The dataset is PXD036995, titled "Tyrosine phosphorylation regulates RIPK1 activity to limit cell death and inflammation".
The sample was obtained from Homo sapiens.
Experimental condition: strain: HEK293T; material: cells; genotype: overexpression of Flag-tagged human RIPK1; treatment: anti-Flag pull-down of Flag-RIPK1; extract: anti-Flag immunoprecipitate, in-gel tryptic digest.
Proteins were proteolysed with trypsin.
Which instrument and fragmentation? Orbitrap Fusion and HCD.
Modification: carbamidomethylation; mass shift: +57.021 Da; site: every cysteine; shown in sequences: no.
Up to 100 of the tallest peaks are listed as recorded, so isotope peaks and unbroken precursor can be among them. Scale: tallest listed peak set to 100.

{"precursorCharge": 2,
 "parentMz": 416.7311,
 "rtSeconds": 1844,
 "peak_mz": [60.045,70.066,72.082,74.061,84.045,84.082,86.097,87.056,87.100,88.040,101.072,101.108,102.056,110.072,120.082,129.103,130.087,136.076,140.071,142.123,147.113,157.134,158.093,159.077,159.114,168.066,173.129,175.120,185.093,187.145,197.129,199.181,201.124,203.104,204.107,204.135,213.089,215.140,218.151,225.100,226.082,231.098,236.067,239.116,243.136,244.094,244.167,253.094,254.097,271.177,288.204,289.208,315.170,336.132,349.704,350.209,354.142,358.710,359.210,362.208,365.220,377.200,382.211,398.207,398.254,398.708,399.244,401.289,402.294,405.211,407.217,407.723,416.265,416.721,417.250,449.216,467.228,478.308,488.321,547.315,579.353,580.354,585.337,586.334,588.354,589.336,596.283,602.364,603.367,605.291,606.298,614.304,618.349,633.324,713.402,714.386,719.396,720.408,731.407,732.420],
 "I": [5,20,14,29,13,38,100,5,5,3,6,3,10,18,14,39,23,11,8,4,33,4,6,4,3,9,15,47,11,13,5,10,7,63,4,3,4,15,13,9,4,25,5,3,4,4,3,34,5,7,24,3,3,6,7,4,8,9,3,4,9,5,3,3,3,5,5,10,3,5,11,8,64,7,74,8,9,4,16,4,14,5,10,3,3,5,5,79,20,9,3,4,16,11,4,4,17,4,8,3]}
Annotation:
Imm-S: 60.05
a1: 74.06
Imm-E-H2O: 84.05
Imm-L/I: 86.10
Imm-N: 87.06
Imm-L/I+i: 87.10
Imm-E: 102.06
y1-NH3: 158.09
y1: 175.12
a2: 203.10
a2+i: 204.11
b2-H2O: 213.09
b2: 231.10
y2-NH3: 271.18
y2: 288.20
y2+i: 289.21
internal NSI: 315.17
y3: 401.29
y3+i: 402.29
y4: 488.32
y5-NH3: 585.34
y5: 602.36
y5+i: 603.37
y6-H2O: 713.40
y6-NH3: 714.39
y6: 731.41
Top candidate: TENSILR
Probability correct: 99%
Modifications: none | Theoretical neutral mass: 831.4450 Da | Precursor error: +3.1 ppm | Share of listed intensity explained: 39% | Bond coverage: 6 of 6 | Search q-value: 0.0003 | Protein match: CTP synthase 2 (CTPS2, Q9NRF8) | Protein positions: 459-465 | Measured neutral mass: 831.448 Da | Order not shown by the fragments: none